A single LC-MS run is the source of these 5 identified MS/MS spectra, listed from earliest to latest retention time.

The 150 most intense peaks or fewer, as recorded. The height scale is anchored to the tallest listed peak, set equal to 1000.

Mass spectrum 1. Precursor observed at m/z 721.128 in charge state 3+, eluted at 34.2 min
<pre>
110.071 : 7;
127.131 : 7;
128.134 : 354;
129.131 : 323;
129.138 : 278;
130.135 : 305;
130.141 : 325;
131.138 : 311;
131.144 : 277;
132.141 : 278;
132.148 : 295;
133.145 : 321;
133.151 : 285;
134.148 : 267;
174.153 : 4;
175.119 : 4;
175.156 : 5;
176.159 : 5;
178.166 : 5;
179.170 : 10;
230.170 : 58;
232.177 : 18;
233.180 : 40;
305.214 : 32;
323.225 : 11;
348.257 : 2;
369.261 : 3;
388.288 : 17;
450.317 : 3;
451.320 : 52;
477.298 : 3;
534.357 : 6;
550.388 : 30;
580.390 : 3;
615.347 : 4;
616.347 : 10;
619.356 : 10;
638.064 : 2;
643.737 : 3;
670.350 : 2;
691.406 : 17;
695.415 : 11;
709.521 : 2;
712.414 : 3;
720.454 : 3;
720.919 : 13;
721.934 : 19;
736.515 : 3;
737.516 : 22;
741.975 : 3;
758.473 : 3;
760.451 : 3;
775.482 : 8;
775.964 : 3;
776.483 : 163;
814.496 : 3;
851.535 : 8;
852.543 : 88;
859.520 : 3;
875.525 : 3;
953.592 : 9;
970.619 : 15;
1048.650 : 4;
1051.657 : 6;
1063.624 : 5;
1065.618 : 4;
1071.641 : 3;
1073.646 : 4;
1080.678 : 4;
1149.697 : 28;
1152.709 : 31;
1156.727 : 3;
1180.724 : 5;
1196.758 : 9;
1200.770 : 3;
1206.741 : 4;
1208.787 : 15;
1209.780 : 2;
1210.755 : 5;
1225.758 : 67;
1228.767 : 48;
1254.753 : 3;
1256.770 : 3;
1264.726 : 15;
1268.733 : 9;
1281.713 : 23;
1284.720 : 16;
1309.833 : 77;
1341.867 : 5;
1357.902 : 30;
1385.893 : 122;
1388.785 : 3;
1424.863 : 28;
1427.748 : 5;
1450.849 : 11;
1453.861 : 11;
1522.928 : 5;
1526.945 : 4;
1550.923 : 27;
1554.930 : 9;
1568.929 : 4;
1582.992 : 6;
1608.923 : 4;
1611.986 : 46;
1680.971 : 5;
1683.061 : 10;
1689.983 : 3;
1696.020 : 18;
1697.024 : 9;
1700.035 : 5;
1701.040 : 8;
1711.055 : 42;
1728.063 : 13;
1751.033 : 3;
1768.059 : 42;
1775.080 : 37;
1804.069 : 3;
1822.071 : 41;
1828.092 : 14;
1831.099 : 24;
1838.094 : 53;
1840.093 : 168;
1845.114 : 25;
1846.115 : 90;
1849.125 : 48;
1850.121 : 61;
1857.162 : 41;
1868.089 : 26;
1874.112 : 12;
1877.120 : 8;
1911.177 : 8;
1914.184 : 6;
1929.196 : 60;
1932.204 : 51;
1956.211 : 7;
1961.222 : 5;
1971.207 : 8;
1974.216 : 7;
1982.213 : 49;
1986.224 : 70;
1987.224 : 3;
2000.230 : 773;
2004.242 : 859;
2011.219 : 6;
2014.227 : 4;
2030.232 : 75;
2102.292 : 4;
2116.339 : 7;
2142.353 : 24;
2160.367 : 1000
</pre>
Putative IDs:
1) [TMTpro]-K[TMTpro]DTK[TMTpro]PEVK[TMTpro] (prob. 90%)
Elemental formula: C73[13C]28H173N15[15N]8O26
Peak labels:
- reporter ion, 127.131
- reporter ion, 128.134
- reporter ion, 129.131
- reporter ion, 129.138
- reporter ion, 130.135
- reporter ion, 130.141
- reporter ion, 131.138
- reporter ion, 131.144
- reporter ion, 132.141
- reporter ion, 132.148
- reporter ion, 133.145
- reporter ion, 133.151
- reporter ion, 134.148
- tag ion, 305.214
- b1(2+), 369.261
- y1, 451.320
- b3(2+), 477.298
- y2, 550.388
- a1, 709.521
- b1, 737.516
- b5(2+), 741.975
- y4-H2O, 758.473
- y4, 776.483
- b2, 852.543
- b3, 953.592
- y5, 1208.787
- y6, 1309.833
- a4, 1357.902
- b4, 1385.893
- y7, 1424.863
- b6, 1611.986
- a7, 1683.061
- b7, 1711.055

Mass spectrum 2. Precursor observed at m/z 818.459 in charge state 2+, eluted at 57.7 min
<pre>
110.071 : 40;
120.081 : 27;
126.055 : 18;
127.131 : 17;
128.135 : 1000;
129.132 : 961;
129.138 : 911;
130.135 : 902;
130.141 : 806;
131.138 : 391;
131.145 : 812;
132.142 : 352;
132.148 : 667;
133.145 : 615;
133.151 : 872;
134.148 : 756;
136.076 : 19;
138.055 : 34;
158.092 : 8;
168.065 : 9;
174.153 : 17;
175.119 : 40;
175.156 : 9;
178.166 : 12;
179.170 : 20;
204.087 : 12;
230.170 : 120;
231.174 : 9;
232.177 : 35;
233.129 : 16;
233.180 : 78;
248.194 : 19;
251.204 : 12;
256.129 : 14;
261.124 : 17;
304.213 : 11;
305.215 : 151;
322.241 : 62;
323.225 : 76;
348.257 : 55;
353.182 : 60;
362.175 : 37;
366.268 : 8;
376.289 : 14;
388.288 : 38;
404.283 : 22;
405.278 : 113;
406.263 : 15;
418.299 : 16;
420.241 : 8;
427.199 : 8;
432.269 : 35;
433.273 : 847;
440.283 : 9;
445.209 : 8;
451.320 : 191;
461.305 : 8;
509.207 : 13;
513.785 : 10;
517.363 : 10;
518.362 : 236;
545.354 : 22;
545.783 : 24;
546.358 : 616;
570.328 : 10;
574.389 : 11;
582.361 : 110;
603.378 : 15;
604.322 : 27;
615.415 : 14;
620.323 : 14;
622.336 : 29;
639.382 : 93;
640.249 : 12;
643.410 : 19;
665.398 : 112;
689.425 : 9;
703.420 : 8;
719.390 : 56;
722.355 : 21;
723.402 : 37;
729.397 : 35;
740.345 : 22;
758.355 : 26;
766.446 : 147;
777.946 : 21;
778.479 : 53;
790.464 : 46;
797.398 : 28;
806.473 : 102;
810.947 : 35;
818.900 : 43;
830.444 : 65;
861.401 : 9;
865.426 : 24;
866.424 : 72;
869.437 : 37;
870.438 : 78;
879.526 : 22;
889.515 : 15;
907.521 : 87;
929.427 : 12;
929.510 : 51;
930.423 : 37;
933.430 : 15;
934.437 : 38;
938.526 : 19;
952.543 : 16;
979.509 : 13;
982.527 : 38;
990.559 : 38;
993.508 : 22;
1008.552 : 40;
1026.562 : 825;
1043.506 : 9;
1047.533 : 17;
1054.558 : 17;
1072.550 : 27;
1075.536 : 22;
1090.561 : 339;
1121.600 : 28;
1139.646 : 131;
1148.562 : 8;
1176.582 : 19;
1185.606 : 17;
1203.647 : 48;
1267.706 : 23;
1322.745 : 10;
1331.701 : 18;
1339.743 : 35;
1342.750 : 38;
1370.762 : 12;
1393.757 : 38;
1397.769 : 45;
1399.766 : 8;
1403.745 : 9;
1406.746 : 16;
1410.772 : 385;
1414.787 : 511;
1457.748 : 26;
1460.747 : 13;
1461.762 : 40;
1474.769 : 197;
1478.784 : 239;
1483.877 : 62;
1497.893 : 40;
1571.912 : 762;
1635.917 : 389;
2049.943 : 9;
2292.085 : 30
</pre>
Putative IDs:
1) [TMTpro]-QIPYTM[Oxidation]MK[TMTpro] (prob. 99%)
Elemental formula: C61[13C]14H124N12[15N]4O19S2
Peak labels:
- reporter ion, 127.131
- reporter ion, 128.135
- reporter ion, 129.132
- reporter ion, 129.138
- reporter ion, 130.135
- reporter ion, 130.141
- reporter ion, 131.138
- reporter ion, 131.145
- reporter ion, 132.142
- reporter ion, 132.148
- reporter ion, 133.145
- reporter ion, 133.151
- reporter ion, 134.148
- Y immonium, 136.076
- tag ion, 305.215
- a1, 405.278
- b1, 433.273
- y1, 451.320
- internal PYTM[Oxidation], 509.207
- y6-CH4SO(2+), 513.785
- a2, 518.362
- y6(2+), 545.783
- b2, 546.358
- y2, 582.361
- a3, 615.415
- internal PYTM[Oxidation]M, 640.249
- b3, 643.410
- y3-CH4SO, 665.398
- y3, 729.397
- y4-CH4SO, 766.446
- a4, 778.479
- b4, 806.473
- y4, 830.444
- a5, 879.526
- b5-H2O, 889.515
- b5, 907.521
- y5-CH4SO, 929.510
- b6-CH4SO, 990.559
- y5, 993.508
- a6, 1026.562
- b6, 1054.558
- y6-H2O, 1072.550
- y6, 1090.561
- b7-CH4SO, 1121.600
- y7-CH4SO, 1139.646
- b7, 1185.606
- y7, 1203.647
- prec, 1635.917

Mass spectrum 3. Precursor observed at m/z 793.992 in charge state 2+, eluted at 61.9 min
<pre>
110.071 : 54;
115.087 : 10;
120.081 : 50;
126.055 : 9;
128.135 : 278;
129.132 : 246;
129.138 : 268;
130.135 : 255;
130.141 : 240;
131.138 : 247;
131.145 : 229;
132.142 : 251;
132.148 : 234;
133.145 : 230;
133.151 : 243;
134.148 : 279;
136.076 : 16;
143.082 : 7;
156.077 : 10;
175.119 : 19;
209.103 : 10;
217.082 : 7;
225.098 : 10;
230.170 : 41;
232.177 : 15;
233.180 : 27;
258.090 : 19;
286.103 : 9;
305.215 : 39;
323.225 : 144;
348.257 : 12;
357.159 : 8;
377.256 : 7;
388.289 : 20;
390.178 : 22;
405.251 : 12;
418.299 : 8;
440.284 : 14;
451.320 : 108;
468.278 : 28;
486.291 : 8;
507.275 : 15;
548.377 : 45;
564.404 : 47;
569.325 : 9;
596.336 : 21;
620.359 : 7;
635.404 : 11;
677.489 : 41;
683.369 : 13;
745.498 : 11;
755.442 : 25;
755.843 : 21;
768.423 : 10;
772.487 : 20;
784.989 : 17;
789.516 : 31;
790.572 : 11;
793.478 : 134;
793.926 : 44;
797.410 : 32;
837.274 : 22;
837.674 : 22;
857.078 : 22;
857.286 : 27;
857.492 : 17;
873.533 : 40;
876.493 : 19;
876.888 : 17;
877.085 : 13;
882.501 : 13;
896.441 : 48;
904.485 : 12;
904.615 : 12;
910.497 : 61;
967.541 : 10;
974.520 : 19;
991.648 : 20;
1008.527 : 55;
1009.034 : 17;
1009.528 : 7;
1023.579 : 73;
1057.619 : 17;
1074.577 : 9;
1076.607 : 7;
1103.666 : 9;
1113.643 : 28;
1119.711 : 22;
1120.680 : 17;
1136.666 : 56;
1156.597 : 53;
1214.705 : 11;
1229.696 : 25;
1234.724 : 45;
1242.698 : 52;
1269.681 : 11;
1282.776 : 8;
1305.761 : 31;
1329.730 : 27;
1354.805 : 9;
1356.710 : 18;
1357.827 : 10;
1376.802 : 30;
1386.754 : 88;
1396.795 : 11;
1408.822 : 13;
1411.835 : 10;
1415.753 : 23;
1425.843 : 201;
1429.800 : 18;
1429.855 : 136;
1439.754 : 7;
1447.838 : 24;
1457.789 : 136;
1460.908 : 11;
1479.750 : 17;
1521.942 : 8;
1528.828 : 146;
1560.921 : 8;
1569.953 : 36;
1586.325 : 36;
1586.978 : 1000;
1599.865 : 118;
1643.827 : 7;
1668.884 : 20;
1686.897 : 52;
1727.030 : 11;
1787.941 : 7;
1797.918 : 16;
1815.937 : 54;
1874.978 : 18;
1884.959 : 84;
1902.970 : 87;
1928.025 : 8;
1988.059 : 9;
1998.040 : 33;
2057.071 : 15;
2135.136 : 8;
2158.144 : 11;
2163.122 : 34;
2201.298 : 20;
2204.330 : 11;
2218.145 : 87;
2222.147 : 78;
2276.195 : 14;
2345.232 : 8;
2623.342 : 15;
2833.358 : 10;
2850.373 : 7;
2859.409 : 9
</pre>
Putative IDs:
1) [TMTpro]-YQSNIIIK[TMTpro] (prob. 90%)
Elemental formula: C61[13C]14H125N13[15N]4O19
Peak labels:
- reporter ion, 128.135
- reporter ion, 129.132
- reporter ion, 129.138
- reporter ion, 130.135
- reporter ion, 130.141
- reporter ion, 131.138
- reporter ion, 131.145
- reporter ion, 132.142
- reporter ion, 132.148
- reporter ion, 133.145
- reporter ion, 133.151
- reporter ion, 134.148
- Y immonium, 136.076
- tag ion, 305.215
- a1, 440.284
- y1, 451.320
- b1, 468.278
- y2, 564.404
- b2, 596.336
- y3, 677.489
- b3, 683.369
- prec-H2O(2+), 784.989
- y4, 790.572
- b4, 797.410
- a5, 882.501
- y5, 904.615
- b5, 910.497
- y6, 991.648
- b6, 1023.579
- y7, 1119.711
- b7, 1136.666
- prec, 1586.978

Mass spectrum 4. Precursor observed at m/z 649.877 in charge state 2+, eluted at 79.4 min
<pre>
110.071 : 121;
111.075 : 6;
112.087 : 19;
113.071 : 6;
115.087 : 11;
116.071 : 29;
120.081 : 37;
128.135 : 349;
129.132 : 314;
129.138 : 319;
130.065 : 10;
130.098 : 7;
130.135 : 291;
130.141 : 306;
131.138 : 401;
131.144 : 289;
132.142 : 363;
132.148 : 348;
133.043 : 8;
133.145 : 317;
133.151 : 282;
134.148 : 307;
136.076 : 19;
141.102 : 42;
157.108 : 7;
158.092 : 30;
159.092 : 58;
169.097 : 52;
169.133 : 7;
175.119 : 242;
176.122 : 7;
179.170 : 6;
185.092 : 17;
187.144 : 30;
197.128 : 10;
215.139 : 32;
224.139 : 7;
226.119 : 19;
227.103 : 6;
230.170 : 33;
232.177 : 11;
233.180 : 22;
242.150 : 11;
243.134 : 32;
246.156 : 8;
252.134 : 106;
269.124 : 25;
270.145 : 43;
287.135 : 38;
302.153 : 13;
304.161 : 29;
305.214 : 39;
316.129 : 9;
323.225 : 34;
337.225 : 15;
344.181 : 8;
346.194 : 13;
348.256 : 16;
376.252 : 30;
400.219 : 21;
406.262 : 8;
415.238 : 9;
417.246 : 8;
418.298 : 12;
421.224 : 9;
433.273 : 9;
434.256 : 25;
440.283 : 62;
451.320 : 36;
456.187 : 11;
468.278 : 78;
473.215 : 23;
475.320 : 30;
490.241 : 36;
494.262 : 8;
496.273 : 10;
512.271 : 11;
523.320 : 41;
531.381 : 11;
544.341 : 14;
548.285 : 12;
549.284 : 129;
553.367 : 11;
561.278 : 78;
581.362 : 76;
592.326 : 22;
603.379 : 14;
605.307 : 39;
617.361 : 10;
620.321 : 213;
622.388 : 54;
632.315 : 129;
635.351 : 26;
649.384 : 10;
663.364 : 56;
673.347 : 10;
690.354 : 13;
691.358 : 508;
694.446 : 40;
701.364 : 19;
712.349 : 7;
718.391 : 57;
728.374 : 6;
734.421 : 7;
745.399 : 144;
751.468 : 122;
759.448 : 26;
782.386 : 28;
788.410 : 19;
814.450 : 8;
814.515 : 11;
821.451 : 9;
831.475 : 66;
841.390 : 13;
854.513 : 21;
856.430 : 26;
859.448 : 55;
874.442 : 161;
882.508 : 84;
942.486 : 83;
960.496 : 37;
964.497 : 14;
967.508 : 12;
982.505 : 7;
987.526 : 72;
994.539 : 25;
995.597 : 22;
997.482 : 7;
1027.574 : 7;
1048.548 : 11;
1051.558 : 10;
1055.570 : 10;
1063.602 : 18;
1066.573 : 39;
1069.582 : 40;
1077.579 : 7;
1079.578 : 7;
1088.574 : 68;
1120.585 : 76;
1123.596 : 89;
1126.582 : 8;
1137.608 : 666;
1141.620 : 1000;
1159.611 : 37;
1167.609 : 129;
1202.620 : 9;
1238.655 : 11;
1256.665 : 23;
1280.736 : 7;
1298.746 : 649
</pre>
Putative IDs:
1) [TMTpro]-YIIGMLER (prob. 99%)
Elemental formula: C53[13C]7H100N12[15N]2O15S
Peak labels:
- R-NH3 immonium, 112.087
- reporter ion, 128.135
- reporter ion, 129.132
- reporter ion, 129.138
- reporter ion, 130.135
- reporter ion, 130.141
- reporter ion, 131.138
- reporter ion, 131.144
- reporter ion, 132.142
- reporter ion, 132.148
- reporter ion, 133.145
- reporter ion, 133.151
- reporter ion, 134.148
- Y immonium, 136.076
- y1-H2O, 157.108
- y1-NH3, 158.092
- y1, 175.119
- y1 13C, 176.122
- y2-NH3, 287.135
- y2, 304.161
- tag ion, 305.214
- y3-NH3, 400.219
- y3, 417.246
- a1, 440.283
- b1, 468.278
- y4, 548.285
- a2, 553.367
- b2, 581.362
- y5, 605.307
- b3, 694.446
- y6-NH3, 701.364
- y6, 718.391
- b4, 751.468
- y7-NH3, 814.450
- y7, 831.475
- a5, 854.513
- b5, 882.508
- b6, 995.597
- prec, 1298.746
Likely interfering peptide: [TMTpro]-QLGMSPSQSGLLVGIR, charge 3, m/z 649.71; its peaks: b3 603.379, b4 734.421, y8 814.515, b5 821.451

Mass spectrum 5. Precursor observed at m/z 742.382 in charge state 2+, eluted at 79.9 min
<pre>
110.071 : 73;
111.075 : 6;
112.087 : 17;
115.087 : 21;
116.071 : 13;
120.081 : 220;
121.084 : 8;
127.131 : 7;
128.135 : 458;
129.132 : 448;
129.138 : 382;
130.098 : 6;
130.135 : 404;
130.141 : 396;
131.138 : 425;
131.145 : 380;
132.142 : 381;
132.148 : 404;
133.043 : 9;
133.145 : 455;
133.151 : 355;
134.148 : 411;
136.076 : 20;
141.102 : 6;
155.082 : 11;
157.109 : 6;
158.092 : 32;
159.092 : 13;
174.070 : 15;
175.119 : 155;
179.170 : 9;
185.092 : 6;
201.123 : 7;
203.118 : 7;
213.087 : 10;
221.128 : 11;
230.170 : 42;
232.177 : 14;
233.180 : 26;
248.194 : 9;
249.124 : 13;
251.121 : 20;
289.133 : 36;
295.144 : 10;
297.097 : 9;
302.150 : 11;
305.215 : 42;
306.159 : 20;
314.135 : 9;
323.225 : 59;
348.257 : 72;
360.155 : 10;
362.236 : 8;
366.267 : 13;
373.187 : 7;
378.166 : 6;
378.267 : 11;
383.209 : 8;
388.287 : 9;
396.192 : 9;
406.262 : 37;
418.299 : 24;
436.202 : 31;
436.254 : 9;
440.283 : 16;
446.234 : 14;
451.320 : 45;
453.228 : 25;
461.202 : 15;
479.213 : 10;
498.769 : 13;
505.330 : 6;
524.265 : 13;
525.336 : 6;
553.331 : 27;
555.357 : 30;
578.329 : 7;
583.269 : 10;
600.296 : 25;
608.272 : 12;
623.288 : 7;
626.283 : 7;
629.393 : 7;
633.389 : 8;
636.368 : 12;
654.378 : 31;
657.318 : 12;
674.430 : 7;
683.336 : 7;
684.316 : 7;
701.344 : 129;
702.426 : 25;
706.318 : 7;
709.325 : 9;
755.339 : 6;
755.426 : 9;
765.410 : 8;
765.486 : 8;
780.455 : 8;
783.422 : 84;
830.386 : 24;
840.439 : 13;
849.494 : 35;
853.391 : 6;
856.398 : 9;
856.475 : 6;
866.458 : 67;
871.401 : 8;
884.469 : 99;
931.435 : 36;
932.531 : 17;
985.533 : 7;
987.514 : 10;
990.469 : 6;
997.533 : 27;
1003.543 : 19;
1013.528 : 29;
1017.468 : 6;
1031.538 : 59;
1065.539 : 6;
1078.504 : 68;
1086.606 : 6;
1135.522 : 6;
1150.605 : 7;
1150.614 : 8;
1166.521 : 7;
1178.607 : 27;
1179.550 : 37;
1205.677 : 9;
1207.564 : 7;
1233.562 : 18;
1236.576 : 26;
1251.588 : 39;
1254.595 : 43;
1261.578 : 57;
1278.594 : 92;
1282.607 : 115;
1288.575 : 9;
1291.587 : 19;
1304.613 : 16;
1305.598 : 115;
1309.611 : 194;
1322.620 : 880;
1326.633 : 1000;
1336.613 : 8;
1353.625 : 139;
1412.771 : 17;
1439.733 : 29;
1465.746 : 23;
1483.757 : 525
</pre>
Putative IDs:
1) [TMTpro]-TFTETFFMR (prob. 99%)
Elemental formula: C63[13C]7H103N13[15N]2O18S
Peak labels:
- R-NH3 immonium, 112.087
- F immonium, 120.081
- F immonium 13C, 121.084
- reporter ion, 127.131
- reporter ion, 128.135
- reporter ion, 129.132
- reporter ion, 129.138
- reporter ion, 130.135
- reporter ion, 130.141
- reporter ion, 131.138
- reporter ion, 131.145
- reporter ion, 132.142
- reporter ion, 132.148
- reporter ion, 133.145
- reporter ion, 133.151
- reporter ion, 134.148
- y1-H2O, 157.109
- y1-NH3, 158.092
- y1, 175.119
- y2-NH3, 289.133
- tag ion, 305.215
- y2, 306.159
- internal FTE-H2O, 360.155
- internal FTE, 378.166
- a1, 378.267
- internal TFF, 396.192
- b1, 406.262
- y3-NH3, 436.202
- y3, 453.228
- internal FTET, 479.213
- a2, 525.336
- b2, 553.331
- y4-NH3, 583.269
- y4, 600.296
- b3-H2O, 636.368
- b3, 654.378
- y5-H2O, 683.336
- y5-NH3, 684.316
- y5, 701.344
- a4, 755.426
- b4-H2O, 765.410
- b4, 783.422
- y6, 830.386
- a5, 856.475
- b5-H2O, 866.458
- b5, 884.469
- y7, 931.435
- a6, 1003.543
- b6-H2O, 1013.528
- b6, 1031.538
- y8, 1078.504
- a7, 1150.614
- b7, 1178.607
- prec, 1483.757

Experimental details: The sample was prepared from Rattus norvegicus. Recorded for this sample: material: hippocampus; time: aged (70 weeks old at start); tmt mix: ethanol gavage and water gavage rats; fraction: 13. Proteolytic enzyme: trypsin. Acquisition instrument: Q Exactive HF.